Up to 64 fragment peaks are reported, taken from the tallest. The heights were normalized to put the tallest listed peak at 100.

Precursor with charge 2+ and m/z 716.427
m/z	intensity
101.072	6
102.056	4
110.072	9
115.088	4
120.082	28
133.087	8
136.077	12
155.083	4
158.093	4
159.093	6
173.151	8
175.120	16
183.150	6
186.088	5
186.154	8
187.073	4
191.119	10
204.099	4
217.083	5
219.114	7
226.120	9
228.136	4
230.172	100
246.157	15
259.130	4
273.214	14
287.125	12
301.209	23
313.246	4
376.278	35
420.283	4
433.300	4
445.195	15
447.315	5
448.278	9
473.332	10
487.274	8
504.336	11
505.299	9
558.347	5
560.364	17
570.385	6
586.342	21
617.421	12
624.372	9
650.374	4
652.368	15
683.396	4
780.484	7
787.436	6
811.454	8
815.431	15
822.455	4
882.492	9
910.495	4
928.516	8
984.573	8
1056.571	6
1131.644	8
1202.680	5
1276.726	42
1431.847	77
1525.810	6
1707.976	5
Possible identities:
1. (tmt)-AFGFYLQK(tmt) (0.99)
Modified residues: a TMT 6/10/11-plex tag on the N-terminus and a TMT 6/10/11-plex tag on K8; Elemental formula: C65[13C]8H108N12[15N]2O15; Calculated mass: 1430.8328 Da; Bond coverage: 7 of 7; From protein: Periplasmic nitrate reductase (napA, P39185); Residues: 623-630; Species: Cupriavidus necator; Order not fixed by the main ion series: none
Fragment ions:
230.172: intact tag
1431.847: p
376.278: y1
120.082: imm F
301.209: b1
652.368: b4
815.431: b5
273.214: a1
617.421: y3
136.077: imm Y
504.336: y2
448.278: b2
505.299: b3
624.372: a4
1131.644: y7
928.516: b6
984.573: y6
780.484: y4
101.072: imm Q
787.436: a5
1056.571: b7
420.283: a2

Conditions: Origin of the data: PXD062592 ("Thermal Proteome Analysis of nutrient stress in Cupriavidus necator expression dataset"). The sample was taken from Cupriavidus necator H16. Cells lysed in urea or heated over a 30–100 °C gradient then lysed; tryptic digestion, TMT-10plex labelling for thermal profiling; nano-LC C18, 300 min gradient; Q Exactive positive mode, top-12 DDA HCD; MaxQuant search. Experimental condition: strain: H16; material: cells. The digestion used trypsin. Instrument of acquisition: Q Exactive. Processing: isotope clusters collapsed and converted to charge 1; other peaks left as measured.